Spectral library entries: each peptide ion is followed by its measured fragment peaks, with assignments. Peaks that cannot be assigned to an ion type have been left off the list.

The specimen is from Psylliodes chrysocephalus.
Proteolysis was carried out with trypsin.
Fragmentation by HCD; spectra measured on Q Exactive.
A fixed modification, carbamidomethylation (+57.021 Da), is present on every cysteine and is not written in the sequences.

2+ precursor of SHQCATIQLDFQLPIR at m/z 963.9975
175.119,"14" (y1)
197.103,"7" (a2)
225.098,"100" (b2)
242.151,"4" (internal-IQ)
289.096,"6" (internal-QC)
335.145,"9" (b3-H2O)
353.156,"50" (b3)
360.132,"4" (internal-QCA)
368.228,"5" (y3-NH3)
385.256,"36" (y3)
498.342,"13" (y4)
513.186,"20" (b4)
584.225,"18" (b5)
626.396,"6" (y5)
667.258,"14" (b6-H2O)
685.270,"12" (b6)
773.467,"31" (y6)
780.344,"17" (b7-H2O)
798.352,"13" (b7)
842.945,"14" (y14-H2O^2)
888.496,"21" (y7)
920.482,"12" (y15^2)
926.413,"10" (b8)
954.992,"15" (precursor-H2O^2)
955.485,"34" (precursor-NH3^2)
1001.583,"19" (y8)
1039.490,"7" (b9)
1112.607,"5" (y9-NH3)
1129.635,"49" (y9)
1154.517,"8" (b10)
1242.722,"22" (y10)
1343.768,"31" (y11)
1414.804,"23" (y12)
1429.649,"6" (b12)
1542.740,"8" (b13)
1574.836,"42" (y13)
1685.855,"12" (y14-NH3)
1702.887,"30" (y14)
Estimated probability: 0.99

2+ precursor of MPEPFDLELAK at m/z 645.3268
102.055,"13" (immonium E)
104.053,"47" (immonium M)
120.081,"18" (immonium F)
129.102,"15" (y1-H2O)
130.087,"8" (y1-NH3)
147.113,"20" (y1)
199.108,"30" (internal-PE-CO)
201.105,"20" (a2)
217.135,"11" (internal-PF-CO)
218.151,"12" (y2)
227.103,"56" (internal-PE)
229.098,"24" (b2)
245.130,"8" (internal-PF)
331.233,"8" (y3)
358.142,"60" (b3)
360.155,"11" (internal-PFD)
460.276,"10" (y4)
466.758,"44" (y8^2)
573.363,"13" (y5)
579.805,"23" (y10^2)
602.282,"14" (internal-PFDLE)
688.388,"11" (y6)
835.459,"11" (y7)
932.509,"100" (y8)
1043.539,"6" (y9-H2O)
1061.548,"26" (y9)
1062.549,"31" (y9+i)
1158.604,"21" (y10)
Estimated probability: 0.99

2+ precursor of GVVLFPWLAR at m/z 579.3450
86.097,"70" (immonium L/I)
120.081,"16" (immonium F)
129.102,"32" (a2)
157.097,"30" (b2)
159.091,"3" (immonium W)
175.119,"17" (y1)
185.165,"18" (internal-VL-CO)
213.160,"20" (internal-VL)
233.166,"6" (internal-LF-CO)
256.165,"76" (b3)
261.159,"5" (internal-LF)
284.140,"5" (internal-PW)
321.689,"21" (y5^2)
341.254,"4" (a4)
358.213,"7" (internal-LFP)
369.250,"14" (b4)
395.225,"10" (y6^2)
545.320,"6" (y4)
625.346,"5" (y5-NH3)
642.372,"100" (y5)
789.440,"61" (y6)
902.525,"38" (y7)
1001.599,"10" (y8)
Estimated probability: 0.99

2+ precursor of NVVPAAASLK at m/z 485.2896
70.066,"4" (immonium P)
72.081,"28" (immonium V)
84.081,"4" (immonium K-NH3)
86.097,"40" (immonium L/I)
129.102,"11" (y1-H2O)
141.102,"7" (internal-PA-CO)
147.113,"7" (y1)
169.097,"10" (internal-PA)
186.124,"100" (a2)
201.123,"17" (internal-SL)
214.119,"97" (b2)
240.134,"7" (internal-PAA)
260.195,"3" (y2)
296.158,"4" (b3-NH3)
311.170,"5" (internal-PAAA)
313.187,"26" (b3)
329.200,"27" (y7^2)
347.230,"6" (y3)
378.732,"3" (y8^2)
398.203,"6" (internal-PAAAS)
418.262,"4" (y4)
489.302,"4" (y5)
511.285,"3" (internal-PAAASL)
560.340,"3" (y6)
657.393,"67" (y7)
756.461,"23" (y8)
Estimated probability: 0.99

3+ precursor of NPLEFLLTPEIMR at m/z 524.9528
120.081,"43" (immonium F)
175.119,"9" (y1)
183.149,"3" (internal-PL-CO)
184.108,"3" (a2)
199.108,"14" (internal-TP)
211.144,"3" (internal-PL)
212.102,"3" (b2)
215.139,"4" (internal-LT)
227.102,"20" (internal-PE)
233.165,"21" (internal-FL-CO)
261.159,"4" (internal-FL)
306.158,"3" (y2)
308.160,"3" (b3-NH3)
314.168,"3" (y5-H2O^2)
323.173,"71" (y5^2)
325.186,"9" (b3)
340.185,"16" (internal-PLE)
373.697,"4" (y6^2)
390.204,"3" (internal-LEF)
419.244,"20" (y3)
454.228,"16" (b4)
548.288,"27" (y4)
600.334,"3" (internal-PLEFL)
601.299,"25" (b5)
628.312,"3" (y5-NH3)
645.338,"100" (y5)
686.385,"8" (a6)
697.350,"12" (b6-NH3)
714.380,"28" (b6)
746.385,"14" (y6)
827.459,"3" (b7)
Estimated probability: 0.99

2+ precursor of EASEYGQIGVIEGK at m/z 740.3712
102.055,"16" (a1)
129.102,"21" (y1-H2O)
136.076,"33" (immonium Y)
147.113,"15" (y1)
173.092,"39" (a2)
183.076,"19" (b2-H2O)
186.124,"8" (y2-H2O)
189.087,"9" (internal-SE-CO)
199.071,"31" (internal-SE-H2O)
201.087,"30" (b2)
204.134,"53" (y2)
215.139,"7" (internal-IE-CO)
217.082,"51" (internal-SE)
243.133,"8" (internal-IE)
270.108,"31" (b3-H2O)
288.118,"16" (b3)
315.166,"31" (y3-H2O)
333.177,"44" (y3)
349.150,"15" (internal-YGQ)
380.145,"15" (internal-SEY)
383.265,"31" (internal-IGVI)
399.150,"39" (b4-H2O)
417.160,"16" (b4)
446.261,"63" (y4)
545.331,"10" (y5)
562.212,"13" (b5-H2O)
602.351,"78" (y6)
619.231,"7" (b6-H2O)
715.435,"43" (y7)
826.464,"8" (y8-NH3)
843.497,"11" (y8)
900.515,"100" (y9)
1063.575,"62" (y10)
1192.624,"11" (y11)
1279.655,"20" (y12)
Estimated probability: 0.99